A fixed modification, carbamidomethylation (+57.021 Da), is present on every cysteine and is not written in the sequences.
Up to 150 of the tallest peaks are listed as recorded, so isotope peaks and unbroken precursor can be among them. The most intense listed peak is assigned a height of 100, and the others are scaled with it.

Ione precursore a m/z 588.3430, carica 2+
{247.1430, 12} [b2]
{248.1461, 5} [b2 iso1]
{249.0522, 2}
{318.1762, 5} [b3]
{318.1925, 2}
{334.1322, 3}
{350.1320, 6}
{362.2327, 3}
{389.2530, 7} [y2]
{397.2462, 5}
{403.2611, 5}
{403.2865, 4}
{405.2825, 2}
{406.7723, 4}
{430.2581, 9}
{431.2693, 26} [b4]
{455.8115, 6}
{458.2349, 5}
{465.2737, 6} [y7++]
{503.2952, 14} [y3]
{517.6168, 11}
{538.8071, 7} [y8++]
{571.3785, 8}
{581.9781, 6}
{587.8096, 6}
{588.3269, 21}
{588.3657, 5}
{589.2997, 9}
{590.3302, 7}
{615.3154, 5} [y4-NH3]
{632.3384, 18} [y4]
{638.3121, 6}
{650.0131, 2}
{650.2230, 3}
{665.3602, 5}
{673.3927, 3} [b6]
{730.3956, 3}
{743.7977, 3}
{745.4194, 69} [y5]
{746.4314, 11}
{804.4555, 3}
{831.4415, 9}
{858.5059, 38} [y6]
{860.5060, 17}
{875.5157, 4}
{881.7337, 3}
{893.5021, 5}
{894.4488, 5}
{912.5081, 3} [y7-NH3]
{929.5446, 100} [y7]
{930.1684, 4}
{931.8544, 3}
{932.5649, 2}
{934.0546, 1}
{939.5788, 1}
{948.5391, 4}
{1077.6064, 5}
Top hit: VFAILENK[hydroxyisobutyryl]R
Chance of being right: 0.85
Modified residues: hydroxyisobutyrylation on K8; Error: +0.4 ppm; Matched intensity: 58%; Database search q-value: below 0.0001; From protein: Tenascin (Tnc, Q80YX1); Residues whose order the peaks leave open: K8-R9

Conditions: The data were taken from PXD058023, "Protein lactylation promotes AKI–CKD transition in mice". Taxon: Mus musculus. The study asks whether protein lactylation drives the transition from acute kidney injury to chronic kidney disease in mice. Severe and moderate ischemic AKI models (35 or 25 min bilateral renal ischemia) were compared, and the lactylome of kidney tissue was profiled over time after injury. Sample details: material: kidney. The protease here was trypsin. Acquired on timsTOF Pro. Fragments with a clear isotope pattern were recalculated as singly charged ions.